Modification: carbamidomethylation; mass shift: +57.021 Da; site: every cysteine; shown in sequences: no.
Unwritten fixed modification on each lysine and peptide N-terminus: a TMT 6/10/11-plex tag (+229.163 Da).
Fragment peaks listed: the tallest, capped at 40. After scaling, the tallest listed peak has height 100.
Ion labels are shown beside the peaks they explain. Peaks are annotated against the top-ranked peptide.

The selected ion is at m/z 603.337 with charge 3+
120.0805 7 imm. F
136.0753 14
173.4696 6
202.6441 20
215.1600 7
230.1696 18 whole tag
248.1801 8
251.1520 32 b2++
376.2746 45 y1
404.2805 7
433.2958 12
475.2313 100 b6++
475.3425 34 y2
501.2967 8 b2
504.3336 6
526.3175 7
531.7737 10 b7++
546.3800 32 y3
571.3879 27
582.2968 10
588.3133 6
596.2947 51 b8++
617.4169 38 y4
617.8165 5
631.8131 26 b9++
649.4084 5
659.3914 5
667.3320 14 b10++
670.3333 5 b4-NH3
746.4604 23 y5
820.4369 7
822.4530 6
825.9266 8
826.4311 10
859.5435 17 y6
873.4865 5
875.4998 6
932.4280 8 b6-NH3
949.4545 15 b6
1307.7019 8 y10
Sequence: RDGEFDIEAAVK
How sure: 0.99
Other candidates: none close
PTMs: only the fixed ones | Intensity explained: 72% | Bonds covered: 7 of 11 | Protein match: Ribokinase (CTHT_0030580, G0S3T6) | Protein positions: 293-304 | Protein's organism: Chaetomium thermophilum | Order not shown by the fragments: R1-D2, G3-D6
Probable co-eluting peptide: TASGIYLPESSVK/3 at m/z 604.02, with 649.4084 = y4; 659.3914 = b5; 822.4530 = b6; 875.4998 = y6

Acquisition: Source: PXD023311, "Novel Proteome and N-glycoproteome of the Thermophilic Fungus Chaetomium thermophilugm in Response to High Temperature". Organism(s): Thermochaetoides thermophila. The sample: strain: CGMCC 3.17990; material: mycelium; medium: CCM medium; time: 3 days growth; temperature: 30, 50 and 55 °C mixed in one TMT set; fraction: 8. Proteins were cut into peptides with trypsin. Precursors were fragmented using HCD; instrument: Q Exactive Plus.